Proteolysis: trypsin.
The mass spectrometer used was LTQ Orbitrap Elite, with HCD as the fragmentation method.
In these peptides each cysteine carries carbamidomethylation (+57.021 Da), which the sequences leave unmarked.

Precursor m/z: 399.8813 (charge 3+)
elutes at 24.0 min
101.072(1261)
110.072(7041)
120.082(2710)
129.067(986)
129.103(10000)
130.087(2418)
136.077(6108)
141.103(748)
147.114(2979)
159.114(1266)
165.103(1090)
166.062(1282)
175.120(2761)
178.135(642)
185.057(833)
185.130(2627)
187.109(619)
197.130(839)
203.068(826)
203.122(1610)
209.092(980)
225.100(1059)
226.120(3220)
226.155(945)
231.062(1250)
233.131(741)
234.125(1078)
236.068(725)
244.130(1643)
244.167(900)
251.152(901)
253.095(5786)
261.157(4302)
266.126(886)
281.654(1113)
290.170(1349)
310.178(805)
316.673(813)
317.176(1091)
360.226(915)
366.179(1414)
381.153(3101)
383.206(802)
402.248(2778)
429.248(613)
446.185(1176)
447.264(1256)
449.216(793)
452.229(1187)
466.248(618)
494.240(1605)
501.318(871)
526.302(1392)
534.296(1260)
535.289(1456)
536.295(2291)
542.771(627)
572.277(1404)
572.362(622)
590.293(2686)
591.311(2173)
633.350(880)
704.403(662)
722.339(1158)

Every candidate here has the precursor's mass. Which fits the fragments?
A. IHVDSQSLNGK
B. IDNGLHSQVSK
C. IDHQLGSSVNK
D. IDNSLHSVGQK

C - IDHQLGSSVNK. Totals of matched b and y ions: 4 for A, 2 for B, 10 for C and 2 for D.

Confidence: near certain, 98%
Labelled peaks:
ion	m/z
y1 +K	147.114
y2 +N	261.157
y3 +V	360.226
y4 +S	447.264
y5 +S	534.296
y6 +G	591.311
y7 +L	704.403
y10 2+ +DHQ	542.771
b3 +IDH	366.179
b4 +Q	494.240
y1-H2O	129.103
y1-NH3	130.087
y2-NH3	244.130
y4-H2O	429.248
b5-NH3	590.293
internal DHQ	381.153
immonium Q	101.072
immonium H	110.072